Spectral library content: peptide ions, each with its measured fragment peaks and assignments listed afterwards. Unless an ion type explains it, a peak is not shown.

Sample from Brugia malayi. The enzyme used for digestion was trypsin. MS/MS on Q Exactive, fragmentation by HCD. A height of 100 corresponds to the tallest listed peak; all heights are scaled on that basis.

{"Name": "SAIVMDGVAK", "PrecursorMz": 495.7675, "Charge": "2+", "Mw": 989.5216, "peak_mz": [104.053, 129.102, 130.086, 131.081, 147.112, 157.097, 159.076, 185.164, 200.139, 201.123, 213.159, 218.149, 247.074, 272.123, 272.159, 304.095, 343.160, 374.238, 403.163, 489.265, 620.305, 719.373, 832.457], "height": [14, 66, 37, 93, 41, 10, 50, 43, 10, 12, 16, 50, 22, 25, 37, 39, 11, 31, 19, 26, 88, 100, 33], "ann": ["imm. M", "y1-H2O", "y1-NH3", "a2", "y1", "int(GV)", "b2", "int(IV-CO)", "y2-H2O", "y2-NH3", "int(IV)", "y2", "int(MD)", "int(DGV)", "b3", "int(MDG)", "int(DGVA)", "y4", "int(VMDG)", "y5", "y6", "y7", "y8"]}
Confidence in the match: 99%